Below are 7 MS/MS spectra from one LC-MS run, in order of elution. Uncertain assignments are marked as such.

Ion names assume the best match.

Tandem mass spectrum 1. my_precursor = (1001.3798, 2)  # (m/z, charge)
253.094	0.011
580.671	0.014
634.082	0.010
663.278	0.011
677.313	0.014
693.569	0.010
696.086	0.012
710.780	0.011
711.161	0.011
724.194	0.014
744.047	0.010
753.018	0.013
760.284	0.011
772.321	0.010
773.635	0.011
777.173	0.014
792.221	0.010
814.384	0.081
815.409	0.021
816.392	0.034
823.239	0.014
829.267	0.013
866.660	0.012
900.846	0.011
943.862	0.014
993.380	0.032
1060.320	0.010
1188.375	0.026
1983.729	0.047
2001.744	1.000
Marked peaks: 253.094 (b2), 814.384 (y7), 943.862 (y16^2+), 1188.375 (b10), 2001.744 (parent)
Peptide: DHSDEEDC(+57.02)AEPPPC(+57.02)STR
Probability correct: 0.60

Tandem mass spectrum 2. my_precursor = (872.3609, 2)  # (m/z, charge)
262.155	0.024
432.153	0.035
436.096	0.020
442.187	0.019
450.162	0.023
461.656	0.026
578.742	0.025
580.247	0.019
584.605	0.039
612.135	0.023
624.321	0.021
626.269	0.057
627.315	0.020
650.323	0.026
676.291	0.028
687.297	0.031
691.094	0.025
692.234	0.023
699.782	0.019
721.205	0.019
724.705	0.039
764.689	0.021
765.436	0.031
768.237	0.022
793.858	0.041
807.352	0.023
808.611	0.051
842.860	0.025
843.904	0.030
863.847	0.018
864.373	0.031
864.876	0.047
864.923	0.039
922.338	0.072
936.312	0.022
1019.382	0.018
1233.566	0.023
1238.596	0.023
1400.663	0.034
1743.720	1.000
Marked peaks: 436.096 (b3), 626.269 (y5), 863.847 (parent-NH3^2+), 922.338 (b7), 1019.382 (b8), 1743.720 (parent)
Peptide: C(+57.02)C(+57.02)DAMQRPVNYSDK
Probability correct: 0.90
Molecular formula: C69H110N22O25S3; Residues whose order the peaks leave open: C1-D3, A4-R7, N10-K14

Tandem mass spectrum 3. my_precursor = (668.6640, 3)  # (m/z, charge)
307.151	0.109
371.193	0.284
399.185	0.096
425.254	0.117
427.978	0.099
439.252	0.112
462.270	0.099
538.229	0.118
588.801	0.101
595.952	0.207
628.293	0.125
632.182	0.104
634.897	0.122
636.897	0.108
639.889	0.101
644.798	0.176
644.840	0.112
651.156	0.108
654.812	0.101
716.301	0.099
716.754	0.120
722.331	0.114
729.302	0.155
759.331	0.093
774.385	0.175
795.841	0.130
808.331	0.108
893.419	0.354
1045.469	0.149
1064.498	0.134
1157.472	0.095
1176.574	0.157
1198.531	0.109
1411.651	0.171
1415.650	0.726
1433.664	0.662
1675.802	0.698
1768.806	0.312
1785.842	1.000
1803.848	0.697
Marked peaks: 371.193 (LQE internal), 588.801 (y10^2+), 644.798 (y11-NH3^2+), 893.419 (y15-H2O^2+), 1045.469 (y9-H2O), 1176.574 (y10), 1415.650 (y12-H2O), 1433.664 (y12), 1675.802 (y14), 1785.842 (y15-H2O), 1803.848 (y15)
Peptide: SLQEIQELDKDDESLNK
Probability correct: 0.90
Molecular formula: C83H138N22O35; Residues whose order the peaks leave open: S1-L2, E4-I5, Q6-E7, L8-K17

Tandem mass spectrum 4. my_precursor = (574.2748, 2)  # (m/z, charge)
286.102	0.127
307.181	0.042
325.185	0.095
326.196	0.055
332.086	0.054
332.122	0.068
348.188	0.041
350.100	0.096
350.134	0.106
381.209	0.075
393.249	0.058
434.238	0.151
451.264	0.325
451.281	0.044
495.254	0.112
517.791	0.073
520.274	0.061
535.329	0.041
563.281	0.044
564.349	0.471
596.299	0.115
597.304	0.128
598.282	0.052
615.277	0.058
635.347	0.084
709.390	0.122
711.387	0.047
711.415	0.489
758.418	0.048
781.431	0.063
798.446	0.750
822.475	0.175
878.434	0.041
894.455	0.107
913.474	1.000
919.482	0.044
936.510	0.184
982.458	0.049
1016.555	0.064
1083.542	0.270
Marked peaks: 286.102 (b3-CH4SO), 332.086 (b3-H2O), 332.122 (DSF-H2O internal), 348.188 (SFL internal), 350.100 (b3), 350.134 (DSF internal), 434.238 (y3-NH3), 451.264 (y3), 564.349 (y4), 711.415 (y5), 798.446 (y6), 913.474 (y7)
Peptide: SM(+15.99)DSFLYLR
Probability correct: 0.99
Molecular formula: C51H78N12O16S; Residues whose order the peaks leave open: S1-M2, Y7-R9
Probable second peptide in the scan: LPNLITNYAK/2 at m/z 573.83, with 325.185 (b3), 381.209 (y3), 495.254 (y4), 596.299 (y5), 709.390 (y6), 936.510 (y8)

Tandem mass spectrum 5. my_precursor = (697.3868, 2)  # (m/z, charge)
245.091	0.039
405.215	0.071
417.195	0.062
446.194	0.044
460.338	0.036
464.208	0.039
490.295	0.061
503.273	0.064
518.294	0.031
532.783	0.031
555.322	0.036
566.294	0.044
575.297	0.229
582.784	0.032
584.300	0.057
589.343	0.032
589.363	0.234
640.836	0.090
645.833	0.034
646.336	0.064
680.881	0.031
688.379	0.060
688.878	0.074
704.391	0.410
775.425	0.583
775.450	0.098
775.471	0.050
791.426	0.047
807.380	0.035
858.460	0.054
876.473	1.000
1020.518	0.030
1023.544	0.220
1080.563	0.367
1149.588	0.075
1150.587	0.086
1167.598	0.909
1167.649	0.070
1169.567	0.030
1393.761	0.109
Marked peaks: 417.195 (DTSL internal), 503.273 (y9-H2O^2+), 518.294 (b5), 575.297 (y11-H2O^2+), 584.300 (y11^2+), 589.363 (y5), 640.836 (y12^2+), 688.379 (parent-H2O^2+), 688.878 (parent-NH3^2+), 704.391 (y6), 775.425 (y7), 858.460 (y8-H2O), 876.473 (y8), 1023.544 (y9), 1080.563 (y10), 1149.588 (y11-H2O), 1150.587 (y11-H2O isotope), 1167.598 (y11), 1393.761 (parent)
Peptide: LLSGFTADTSLLR
Probability correct: 0.99
Molecular formula: C62H104N16O20; Residues whose order the peaks leave open: T9-R13

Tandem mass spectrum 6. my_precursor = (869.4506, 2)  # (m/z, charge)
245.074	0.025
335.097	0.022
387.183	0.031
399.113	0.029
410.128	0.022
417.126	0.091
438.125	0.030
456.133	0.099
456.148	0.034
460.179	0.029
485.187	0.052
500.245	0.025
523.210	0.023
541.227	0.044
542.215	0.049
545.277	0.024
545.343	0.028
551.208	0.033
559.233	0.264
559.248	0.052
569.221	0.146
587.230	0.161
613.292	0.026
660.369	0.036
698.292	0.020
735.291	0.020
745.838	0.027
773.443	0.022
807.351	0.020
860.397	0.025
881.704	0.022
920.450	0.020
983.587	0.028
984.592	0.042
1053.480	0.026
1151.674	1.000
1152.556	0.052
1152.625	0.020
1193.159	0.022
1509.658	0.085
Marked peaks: 399.113 (b4-H2O), 417.126 (b4), 456.133 (b5-H2O), 545.343 (y5), 559.233 (a6), 569.221 (b6-H2O), 587.230 (b6), 660.369 (y6), 773.443 (y7), 983.587 (y9), 1151.674 (y11)
Peptide: GDEDGIPAIPIDISGIR
Probability correct: 0.90
Molecular formula: C75H124N20O27; Residues whose order the peaks leave open: G1-D4, G5-I6, P7-A8, I9-P10, I13-R17

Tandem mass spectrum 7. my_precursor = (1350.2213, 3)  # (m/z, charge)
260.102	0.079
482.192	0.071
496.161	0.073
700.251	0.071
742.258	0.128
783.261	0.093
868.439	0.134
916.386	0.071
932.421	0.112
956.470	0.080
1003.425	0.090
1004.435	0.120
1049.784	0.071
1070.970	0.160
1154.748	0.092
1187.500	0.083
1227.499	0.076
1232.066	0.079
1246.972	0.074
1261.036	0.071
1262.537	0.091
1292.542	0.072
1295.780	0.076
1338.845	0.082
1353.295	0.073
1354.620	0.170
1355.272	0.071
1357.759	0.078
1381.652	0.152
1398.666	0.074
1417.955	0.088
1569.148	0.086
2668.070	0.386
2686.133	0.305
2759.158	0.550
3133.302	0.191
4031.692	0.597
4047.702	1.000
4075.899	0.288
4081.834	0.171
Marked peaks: 260.102 (b2), 868.439 (y8), 916.386 (b8), 1003.425 (b9), 1004.435 (y18-NH3^2+), 1187.500 (y21^2+), 1381.652 (y13), 2668.070 (b23), 2759.158 (y24), 3133.302 (y28)
Peptide: VC(+57.02)LDGGQWSGTEPQC(+57.02)YADYTYDTPEEASEAFSSSLK
Probability correct: 0.60

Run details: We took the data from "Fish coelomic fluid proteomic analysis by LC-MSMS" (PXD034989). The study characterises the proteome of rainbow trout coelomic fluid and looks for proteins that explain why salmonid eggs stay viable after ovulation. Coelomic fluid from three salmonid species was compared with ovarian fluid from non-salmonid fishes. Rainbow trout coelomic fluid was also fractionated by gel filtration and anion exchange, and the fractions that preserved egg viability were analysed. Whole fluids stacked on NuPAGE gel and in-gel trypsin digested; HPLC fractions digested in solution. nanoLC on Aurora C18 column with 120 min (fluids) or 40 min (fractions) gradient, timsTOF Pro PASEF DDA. Protease for the digest: trypsin. Acquisition instrument: timsTOF Pro.